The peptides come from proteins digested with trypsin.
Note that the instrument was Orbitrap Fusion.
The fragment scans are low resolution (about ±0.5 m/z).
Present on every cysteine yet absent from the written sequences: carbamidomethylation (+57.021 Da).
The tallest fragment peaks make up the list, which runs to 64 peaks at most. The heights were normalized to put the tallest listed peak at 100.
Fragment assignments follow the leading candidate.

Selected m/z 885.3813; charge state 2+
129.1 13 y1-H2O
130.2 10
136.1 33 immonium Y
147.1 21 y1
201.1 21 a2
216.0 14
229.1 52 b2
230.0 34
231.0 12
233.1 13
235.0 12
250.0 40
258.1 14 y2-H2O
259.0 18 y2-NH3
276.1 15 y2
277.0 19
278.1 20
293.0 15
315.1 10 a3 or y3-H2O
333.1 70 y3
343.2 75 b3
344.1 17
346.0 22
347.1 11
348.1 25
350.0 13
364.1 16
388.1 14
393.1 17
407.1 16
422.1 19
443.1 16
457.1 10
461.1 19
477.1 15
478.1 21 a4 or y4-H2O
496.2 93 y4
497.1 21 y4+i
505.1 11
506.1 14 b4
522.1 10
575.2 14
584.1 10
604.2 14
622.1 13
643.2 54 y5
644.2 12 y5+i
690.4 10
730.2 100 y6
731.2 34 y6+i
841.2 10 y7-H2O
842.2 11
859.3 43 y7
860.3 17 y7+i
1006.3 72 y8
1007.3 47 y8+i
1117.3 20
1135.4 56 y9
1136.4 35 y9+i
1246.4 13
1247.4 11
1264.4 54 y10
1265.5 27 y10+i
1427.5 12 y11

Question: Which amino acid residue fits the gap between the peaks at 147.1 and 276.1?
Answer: The spacing of 129.0 matches glutamate (E), whose residue mass is 129.0.

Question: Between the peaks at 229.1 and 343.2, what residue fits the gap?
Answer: The gap equals 114.1 and corresponds to asparagine (N), which has a residue mass of 114.0.

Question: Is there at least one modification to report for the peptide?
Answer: The answer is no.

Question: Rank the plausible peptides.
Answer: IDNYEEFESFYGEK
How sure: 0.99

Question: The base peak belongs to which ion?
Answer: m/z 730.2 corresponds to y6, i.e. the last 6 residues (SFYGEK), charge 1+.

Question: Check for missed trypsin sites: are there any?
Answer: None.

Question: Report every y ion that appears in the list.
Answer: y1, y2, y3, y4, y5, y6, y7, y8, y9, y10 and y11.